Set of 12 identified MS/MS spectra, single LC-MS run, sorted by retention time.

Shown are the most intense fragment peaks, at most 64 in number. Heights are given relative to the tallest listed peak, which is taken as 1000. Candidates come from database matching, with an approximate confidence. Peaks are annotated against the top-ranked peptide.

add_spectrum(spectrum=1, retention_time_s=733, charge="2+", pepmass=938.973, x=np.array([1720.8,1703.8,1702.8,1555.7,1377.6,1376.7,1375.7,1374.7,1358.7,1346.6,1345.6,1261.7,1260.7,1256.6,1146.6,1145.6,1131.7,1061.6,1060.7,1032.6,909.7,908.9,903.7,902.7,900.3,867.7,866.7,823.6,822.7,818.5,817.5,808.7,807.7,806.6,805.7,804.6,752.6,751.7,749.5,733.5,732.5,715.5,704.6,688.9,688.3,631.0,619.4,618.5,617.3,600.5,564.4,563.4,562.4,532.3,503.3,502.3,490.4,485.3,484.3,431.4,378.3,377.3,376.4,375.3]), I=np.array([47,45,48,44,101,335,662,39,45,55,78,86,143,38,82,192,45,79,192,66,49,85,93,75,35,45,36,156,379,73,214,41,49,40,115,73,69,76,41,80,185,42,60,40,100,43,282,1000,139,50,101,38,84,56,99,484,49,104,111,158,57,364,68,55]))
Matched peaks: 502.3: y4, 617.3: y5 +D, 817.5: y7 +AE, 1145.6: y10 +AQE, 1345.6: y12 +AE, 376.4: b1 +(itraq8)-A, 532.3: b2 +R, 732.5: b4 +AE, 1060.7: b7 +AQE, 1131.7: b8 +A, 1260.7: b9 +E, 1375.7: b10 +D, 688.3: b10 2+, 1702.8: b13 +QQA, 484.3: y4-H2O, 564.4: y10-H2O 2+, 1256.6: y11-H2O, 715.5: b4-NH3, 1358.7: b10-NH3, 704.6: a4, 903.7: a6, 1032.6: a7, 503.3: y4 isotope, 733.5: b4 isotope, 818.5: y7 isotope, 1061.6: b7 isotope, 1146.6: y10 isotope, 1261.7: b9 isotope, 1346.6: y12 isotope, 1376.7: b10 isotope, 1703.8: b13 isotope
Peptide call: (itraq8)-ARAEAQEAEDQQAR, 99%
Calculated monoisotopic mass: 1875.9342 Da
Matched intensity: 51%
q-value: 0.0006
Observed mass: 1875.931 Da
Residues the ladder does not order: A3-E4, A5-E7, Q11-A13

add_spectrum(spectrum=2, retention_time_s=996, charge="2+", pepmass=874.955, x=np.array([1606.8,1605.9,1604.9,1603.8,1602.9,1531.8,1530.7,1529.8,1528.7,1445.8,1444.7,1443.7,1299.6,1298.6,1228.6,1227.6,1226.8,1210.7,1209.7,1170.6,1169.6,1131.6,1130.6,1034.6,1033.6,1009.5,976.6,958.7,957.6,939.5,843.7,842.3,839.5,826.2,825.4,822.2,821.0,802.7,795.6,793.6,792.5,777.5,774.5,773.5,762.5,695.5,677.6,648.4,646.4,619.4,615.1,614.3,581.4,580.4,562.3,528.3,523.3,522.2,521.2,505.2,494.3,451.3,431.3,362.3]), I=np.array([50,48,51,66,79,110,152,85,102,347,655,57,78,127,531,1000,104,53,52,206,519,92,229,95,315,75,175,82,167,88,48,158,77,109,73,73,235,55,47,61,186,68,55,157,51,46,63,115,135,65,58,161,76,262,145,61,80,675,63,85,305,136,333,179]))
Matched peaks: 451.3: y1 +K(itraq8), 580.4: y2 +E, 695.5: y3 +D, 792.5: y4 +P, 976.6: y6 +PS, 1033.6: y7 +G, 1130.6: y8 +P, 1227.6: y9 +P, 614.3: y9 2+, 362.3: b1 +(itraq8)-G, 522.2: b2 +C(cam), 619.4: b3 +P, 773.5: b5 +PG, 957.6: b7 +PS, 1169.6: b9 +PD, 1298.6: b10 +E, 562.3: y2-H2O, 431.3: y5-H2O 2+, 1209.7: y9-H2O, 1210.7: y9-NH3, 505.2: b2-NH3, 939.5: b7-H2O, 494.3: a2, 523.3: b2 isotope, 581.4: y2 isotope, 793.6: y4 isotope, 958.7: b7 isotope, 1034.6: y7 isotope, 1131.6: y8 isotope, 1170.6: b9 isotope, 1228.6: y9 isotope, 1299.6: b10 isotope
Peptide call: (itraq8)-GC(cam)PPGPSPDEK(itraq8), 99%
Calculated monoisotopic mass: 1747.9024 Da
Matched intensity: 66%
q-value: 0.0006
Observed mass: 1747.895 Da
Residues the ladder does not order: P6-S7

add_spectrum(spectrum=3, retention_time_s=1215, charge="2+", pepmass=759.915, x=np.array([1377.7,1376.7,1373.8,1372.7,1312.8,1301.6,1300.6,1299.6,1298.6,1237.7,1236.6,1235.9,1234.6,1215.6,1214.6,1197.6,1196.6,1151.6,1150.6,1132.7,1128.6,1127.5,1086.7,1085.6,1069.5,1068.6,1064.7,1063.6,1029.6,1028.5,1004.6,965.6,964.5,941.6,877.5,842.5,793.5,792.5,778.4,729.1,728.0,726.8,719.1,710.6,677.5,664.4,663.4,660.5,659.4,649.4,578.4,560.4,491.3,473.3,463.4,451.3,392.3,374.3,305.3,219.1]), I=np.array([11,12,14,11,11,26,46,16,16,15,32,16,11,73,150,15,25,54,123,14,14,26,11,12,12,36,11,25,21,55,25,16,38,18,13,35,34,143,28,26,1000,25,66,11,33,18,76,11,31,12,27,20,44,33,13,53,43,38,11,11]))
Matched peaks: 451.3: y1 +K(itraq8), 842.5: y4 +DM(ox)E, 1028.5: y6 +SV, 1127.5: y7 +V, 392.3: b1 +(itraq8)-S, 491.3: b2 +V, 578.4: b3 +S, 677.5: b4 +V, 792.5: b5 +D, 1068.6: b7 +M(ox)E, 473.3: b2-H2O, 560.4: b3-H2O, 659.4: b4-H2O, 660.5: b4-H2O isotope, 793.5: b5 isotope, 1029.6: y6 isotope, 1069.5: b7 isotope, 1128.6: y7 isotope
Peptide call: (itraq8)-SVSVDM(ox)EK(itraq8), 99%
Calculated monoisotopic mass: 1517.8221 Da
Matched intensity: 23%
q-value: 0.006
Observed mass: 1517.815 Da
Residues the ladder does not order: M6-E7

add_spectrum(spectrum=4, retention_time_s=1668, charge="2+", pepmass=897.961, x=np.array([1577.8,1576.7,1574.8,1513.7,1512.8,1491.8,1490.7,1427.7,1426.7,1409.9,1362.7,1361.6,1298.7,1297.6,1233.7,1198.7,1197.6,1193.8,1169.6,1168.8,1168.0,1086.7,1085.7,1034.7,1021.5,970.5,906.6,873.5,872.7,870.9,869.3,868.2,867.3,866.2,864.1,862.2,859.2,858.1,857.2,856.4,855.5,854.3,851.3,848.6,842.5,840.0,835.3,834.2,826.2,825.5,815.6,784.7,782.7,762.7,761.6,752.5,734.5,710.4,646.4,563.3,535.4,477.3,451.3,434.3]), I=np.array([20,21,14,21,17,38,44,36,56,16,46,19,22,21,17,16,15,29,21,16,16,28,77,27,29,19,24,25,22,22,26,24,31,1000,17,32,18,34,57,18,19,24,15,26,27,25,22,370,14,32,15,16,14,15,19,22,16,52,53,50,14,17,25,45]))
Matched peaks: 451.3: y1 +K(itraq8), 1085.7: y6, 563.3: b2 +(itraq8)-EE, 710.4: b3 +M(ox), 906.6: b5 +PV, 1034.7: b6 +Q, 1197.6: b7 +Y, 1169.6: a7, 1086.7: y6 isotope
Peptide call: (itraq8)-EEM(ox)PVQYM(ox)K(itraq8), 90%
Calculated monoisotopic mass: 1793.9153 Da
Matched intensity: 11%
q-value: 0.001
Observed mass: 1793.907 Da
Residues the ladder does not order: E1-E2, P4-V5

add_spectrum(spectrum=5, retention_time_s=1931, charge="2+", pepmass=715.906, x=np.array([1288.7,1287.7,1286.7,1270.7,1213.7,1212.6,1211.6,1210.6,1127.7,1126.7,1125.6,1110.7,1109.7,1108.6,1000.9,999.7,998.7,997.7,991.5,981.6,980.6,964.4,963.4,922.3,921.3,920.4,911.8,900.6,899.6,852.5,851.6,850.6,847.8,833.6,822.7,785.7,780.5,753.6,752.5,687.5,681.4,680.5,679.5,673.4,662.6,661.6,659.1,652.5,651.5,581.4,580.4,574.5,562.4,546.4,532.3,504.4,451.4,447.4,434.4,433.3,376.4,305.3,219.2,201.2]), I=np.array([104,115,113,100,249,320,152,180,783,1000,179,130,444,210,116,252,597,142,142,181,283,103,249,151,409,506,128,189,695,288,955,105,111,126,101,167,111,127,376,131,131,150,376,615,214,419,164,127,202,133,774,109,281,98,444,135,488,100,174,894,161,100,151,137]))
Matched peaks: 451.4: y1 +K(itraq8), 580.4: y2 +E, 752.5: y4 +GD, 899.6: y5 +F, 998.7: y6 +V, 433.3: b1 +(itraq8)-Q, 532.3: b2 +V, 679.5: b3 +F, 851.6: b5 +GD, 980.6: b6 +E, 562.4: y2-H2O, 833.6: b5-H2O, 504.4: a2, 651.5: a3, 581.4: y2 isotope, 680.5: b3 isotope, 753.6: y4 isotope, 852.5: b5 isotope, 900.6: y5 isotope, 999.7: y6 isotope
Peptide call: (itraq8)-QVFGDEK(itraq8), 95%
Calculated monoisotopic mass: 1429.8027 Da
Matched intensity: 45%
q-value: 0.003
Observed mass: 1429.797 Da
Residues the ladder does not order: G4-D5

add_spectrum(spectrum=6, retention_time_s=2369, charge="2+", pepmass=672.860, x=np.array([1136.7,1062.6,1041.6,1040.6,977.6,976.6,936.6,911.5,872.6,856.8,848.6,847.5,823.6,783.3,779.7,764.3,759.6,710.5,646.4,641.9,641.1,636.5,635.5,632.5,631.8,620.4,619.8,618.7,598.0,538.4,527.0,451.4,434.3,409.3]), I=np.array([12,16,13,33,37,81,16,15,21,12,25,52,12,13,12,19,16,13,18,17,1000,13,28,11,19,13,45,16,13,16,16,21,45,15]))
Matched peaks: 635.5: y5, 434.3: b1 +(itraq8)-E, 636.5: y5 isotope
Peptide call: (itraq8)-EM(ox)ELIYAR, 90%
Calculated monoisotopic mass: 1343.7062 Da
Matched intensity: 5%
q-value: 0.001
Observed mass: 1343.705 Da
Residues the ladder does not order: M2-E3, L4-R8

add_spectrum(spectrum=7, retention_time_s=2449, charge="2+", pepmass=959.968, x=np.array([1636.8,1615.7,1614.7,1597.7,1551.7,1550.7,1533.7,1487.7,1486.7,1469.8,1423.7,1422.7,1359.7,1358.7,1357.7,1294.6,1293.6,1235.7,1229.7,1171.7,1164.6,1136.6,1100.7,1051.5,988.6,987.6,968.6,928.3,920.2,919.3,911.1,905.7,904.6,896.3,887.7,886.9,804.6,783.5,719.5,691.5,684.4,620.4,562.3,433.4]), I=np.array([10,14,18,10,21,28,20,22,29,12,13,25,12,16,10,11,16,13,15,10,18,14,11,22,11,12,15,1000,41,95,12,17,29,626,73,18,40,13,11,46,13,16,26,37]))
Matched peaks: 684.4: y5, 1486.7: y12, 433.4: b1 +(itraq8)-Q, 562.3: b2 +E, 691.5: b3 +E, 804.6: b4 +L, 1136.6: b7 +M(ox)GQ, 1235.7: b8 +V, 1487.7: y12 isotope
Peptide call: (itraq8)-QEELM(ox)GQVNTFM(ox)R, 90%
Calculated monoisotopic mass: 1917.9231 Da
Matched intensity: 9%
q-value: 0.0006
Observed mass: 1917.921 Da
Residues the ladder does not order: M5-Q7, N9-R13

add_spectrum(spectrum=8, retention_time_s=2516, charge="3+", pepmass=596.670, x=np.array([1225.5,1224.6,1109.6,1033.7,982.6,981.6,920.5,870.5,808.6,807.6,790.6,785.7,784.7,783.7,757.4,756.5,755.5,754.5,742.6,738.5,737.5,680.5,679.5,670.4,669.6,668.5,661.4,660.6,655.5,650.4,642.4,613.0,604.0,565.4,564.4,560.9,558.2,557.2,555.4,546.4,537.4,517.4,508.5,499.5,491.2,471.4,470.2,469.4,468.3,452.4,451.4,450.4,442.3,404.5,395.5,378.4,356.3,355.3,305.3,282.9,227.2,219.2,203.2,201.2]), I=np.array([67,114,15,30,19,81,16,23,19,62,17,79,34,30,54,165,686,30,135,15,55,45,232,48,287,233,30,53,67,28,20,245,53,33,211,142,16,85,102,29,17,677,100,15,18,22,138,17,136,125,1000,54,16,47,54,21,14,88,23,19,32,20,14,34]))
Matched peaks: 451.4: y1 +K(itraq8), 564.4: y2 +I, 679.5: y3 +D, 807.6: y4 +Q, 404.5: y4 2+, 1033.7: y6 +PE, 517.4: y6 2+, 560.9: y7 2+ +S, 468.3: b1 +(itraq8)-Y, 668.5: b3 +SL, 755.5: b4 +S, 981.6: b6 +PE, 1109.6: b7 +Q, 1224.6: b8 +D, 613.0: b8 2+, 669.6: b9 2+ +I, 508.5: y6-H2O 2+, 650.4: b3-H2O, 737.5: b4-H2O, 604.0: b8-H2O 2+, 555.4: b2 or b7 2+, 452.4: y1 isotope, 469.4: b1 isotope, 565.4: y2 isotope, 680.5: y3 isotope, 738.5: b4-H2O isotope, 756.5: b4 isotope, 808.6: y4 isotope, 982.6: b6 isotope, 1225.5: b8 isotope
Peptide call: (itraq8)-YSLSPEQDIK(itraq8), 99%
Calculated monoisotopic mass: 1786.9926 Da
Matched intensity: 79%
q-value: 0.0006
Observed mass: 1786.988 Da
Residues the ladder does not order: S2-L3, P5-E6

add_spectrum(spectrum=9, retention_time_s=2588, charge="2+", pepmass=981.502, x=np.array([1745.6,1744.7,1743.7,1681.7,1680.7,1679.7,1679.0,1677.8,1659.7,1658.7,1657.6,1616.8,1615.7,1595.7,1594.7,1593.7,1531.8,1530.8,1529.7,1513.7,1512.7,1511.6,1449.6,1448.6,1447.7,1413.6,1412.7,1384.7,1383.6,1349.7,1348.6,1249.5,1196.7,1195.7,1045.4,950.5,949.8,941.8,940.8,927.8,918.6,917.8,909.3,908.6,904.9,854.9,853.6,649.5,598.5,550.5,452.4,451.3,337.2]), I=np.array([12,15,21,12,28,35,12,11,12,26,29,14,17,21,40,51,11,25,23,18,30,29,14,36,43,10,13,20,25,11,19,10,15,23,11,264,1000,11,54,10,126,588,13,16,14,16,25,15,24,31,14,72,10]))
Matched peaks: 451.3: y1 +K(itraq8), 550.5: y2 +V, 649.5: y3 +V, 853.6: y5 +GF, 1195.7: y8 +GRE, 598.5: y8 2+, 1512.7: y11 +STE, 1511.6: b13, 452.4: y1 isotope, 1196.7: y8 isotope, 1513.7: y11 isotope
Peptide call: (ac)-M(ox)M(ox)LSTEGREGFVVK(itraq8), 90%
Calculated monoisotopic mass: 1960.9905 Da
Matched intensity: 10%
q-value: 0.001
Observed mass: 1960.989 Da
Residues the ladder does not order: M1-L3, S4-E6, G7-E9, G10-F11

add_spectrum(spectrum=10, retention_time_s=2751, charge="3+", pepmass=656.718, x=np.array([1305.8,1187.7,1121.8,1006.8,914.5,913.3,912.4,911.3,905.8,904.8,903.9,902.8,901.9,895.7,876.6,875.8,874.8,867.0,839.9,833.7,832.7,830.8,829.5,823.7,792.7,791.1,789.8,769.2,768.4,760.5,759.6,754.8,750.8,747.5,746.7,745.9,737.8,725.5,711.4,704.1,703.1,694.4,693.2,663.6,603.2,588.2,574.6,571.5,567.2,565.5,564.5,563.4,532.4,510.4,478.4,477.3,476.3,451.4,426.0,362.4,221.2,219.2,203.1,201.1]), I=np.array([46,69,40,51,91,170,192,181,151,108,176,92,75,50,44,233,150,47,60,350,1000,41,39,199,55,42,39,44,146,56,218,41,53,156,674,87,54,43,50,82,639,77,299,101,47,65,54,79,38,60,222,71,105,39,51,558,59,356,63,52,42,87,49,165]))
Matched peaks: 451.4: y1 +K(itraq8), 564.5: y2 +L, 663.6: y3 +V, 792.7: y4 +E, 905.8: y5 +L, 1006.8: y6 +T, 746.7: y10 2+, 362.4: b1 +(itraq8)-G, 477.3: b2 +D, 693.2: b4 +TD, 532.4: b7 2+ +RLT, 1305.8: b9 +LE, 703.1: b10 2+ +V, 759.6: b11 2+ +L, 478.4: b2 isotope, 565.5: y2 isotope
Peptide call: (itraq8)-GDTDRLTLEVLK(itraq8), 90%
Calculated monoisotopic mass: 1967.1513 Da
Matched intensity: 41%
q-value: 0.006
Observed mass: 1967.132 Da
Residues the ladder does not order: T3-D4, R5-L6

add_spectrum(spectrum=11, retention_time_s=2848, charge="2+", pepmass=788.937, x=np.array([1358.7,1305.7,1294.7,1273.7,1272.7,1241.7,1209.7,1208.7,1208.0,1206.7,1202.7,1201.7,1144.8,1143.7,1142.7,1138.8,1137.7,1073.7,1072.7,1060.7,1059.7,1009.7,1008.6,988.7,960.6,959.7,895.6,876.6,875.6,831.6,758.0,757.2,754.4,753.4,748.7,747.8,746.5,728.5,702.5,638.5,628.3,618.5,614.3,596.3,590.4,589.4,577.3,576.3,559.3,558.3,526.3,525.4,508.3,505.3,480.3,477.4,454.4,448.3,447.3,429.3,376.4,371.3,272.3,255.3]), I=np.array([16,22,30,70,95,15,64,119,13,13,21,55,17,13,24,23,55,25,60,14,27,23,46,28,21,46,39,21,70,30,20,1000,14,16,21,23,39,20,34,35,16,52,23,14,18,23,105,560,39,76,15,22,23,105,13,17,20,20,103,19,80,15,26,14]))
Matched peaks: 272.3: y2 +PR, 371.3: y3 +V, 589.4: y5 +AM(ox), 702.5: y6 +L, 831.6: y7 +E, 959.7: y8 +Q, 1072.7: y9 +I, 1201.7: y10 +E, 376.4: b1 +(itraq8)-A, 505.3: b2 +E, 618.5: b3 +I, 746.5: b4 +Q, 875.6: b5 +E, 988.7: b6 +L, 1059.7: b7 +A, 1206.7: b8 +M(ox), 1305.7: b9 +V, 728.5: b4-H2O, 477.4: a2, 876.6: b5 isotope, 1060.7: b7 isotope, 1073.7: y9 isotope, 1202.7: y10 isotope
Peptide call: (itraq8)-AEIQELAM(ox)VPR, 99%
Calculated monoisotopic mass: 1575.8597 Da
Matched intensity: 22%
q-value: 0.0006
Observed mass: 1575.859 Da
Residues the ladder does not order: P10-R11

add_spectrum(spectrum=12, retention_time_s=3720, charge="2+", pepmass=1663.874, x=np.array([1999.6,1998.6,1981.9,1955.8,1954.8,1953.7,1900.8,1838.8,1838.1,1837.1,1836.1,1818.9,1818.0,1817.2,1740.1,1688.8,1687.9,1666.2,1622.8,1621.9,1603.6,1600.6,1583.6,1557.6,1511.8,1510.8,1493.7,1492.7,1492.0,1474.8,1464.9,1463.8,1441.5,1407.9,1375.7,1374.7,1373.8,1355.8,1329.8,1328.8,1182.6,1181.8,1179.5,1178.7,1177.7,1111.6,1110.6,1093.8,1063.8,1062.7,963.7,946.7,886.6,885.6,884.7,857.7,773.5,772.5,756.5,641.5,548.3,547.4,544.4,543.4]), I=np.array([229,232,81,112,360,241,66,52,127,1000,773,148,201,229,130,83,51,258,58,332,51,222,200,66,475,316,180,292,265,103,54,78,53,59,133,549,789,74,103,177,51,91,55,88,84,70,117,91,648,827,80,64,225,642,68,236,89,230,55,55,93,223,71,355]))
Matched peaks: 543.4: y5, 963.7: y9, 1062.7: y10 +V, 1177.7: y11 +D, 1373.8: y13 +PV, 1510.8: y14 +H, 1836.1: y17 +PVE, 547.4: b2 +(itraq8)-QN, 772.5: b4 +PQ, 885.6: b5 +L, 1110.6: b7 +PQ, 1181.8: b8 +A, 1328.8: b9 +F, 1492.0: b10 +Y, 1687.9: b12 +PV, 641.5: y6-NH3, 946.7: y9-NH3, 1355.8: y13-H2O, 1093.8: b7-NH3, 1474.8: b10-NH3, 857.7: a5, 1463.8: a10, 544.4: y5 isotope, 548.3: b2 isotope, 773.5: b4 isotope, 886.6: b5 isotope, 1063.8: y10 isotope, 1111.6: b7 isotope, 1182.6: b8 isotope, 1329.8: b9 isotope, 1374.7: y13 isotope, 1837.1: y17 isotope
Peptide call: (itraq8)-QNPQLPQAFYPVEHPVDVTFGDILAAR, 99%
Calculated monoisotopic mass: 3325.7402 Da
Matched intensity: 63%
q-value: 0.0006
Observed mass: 3325.733 Da
Residues the ladder does not order: Q1-N2, P3-Q4, P6-Q7, P11-V12, P15-V16, T19-D22, I23-R27

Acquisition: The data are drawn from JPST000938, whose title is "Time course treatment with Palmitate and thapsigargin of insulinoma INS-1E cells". Species sampled: Rattus rattus. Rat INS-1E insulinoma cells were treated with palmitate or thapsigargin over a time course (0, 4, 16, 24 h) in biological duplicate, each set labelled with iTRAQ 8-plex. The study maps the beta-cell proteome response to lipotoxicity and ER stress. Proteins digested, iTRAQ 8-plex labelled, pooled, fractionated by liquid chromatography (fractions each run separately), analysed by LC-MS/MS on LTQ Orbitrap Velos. The sample: material: INS-1E insulinoma cells; strain: INS-1E. Digestion was done with trypsin. MS/MS on LTQ Orbitrap Velos, fragmentation by CID. Fragments were measured at unit resolution, so match them within 0.5 m/z.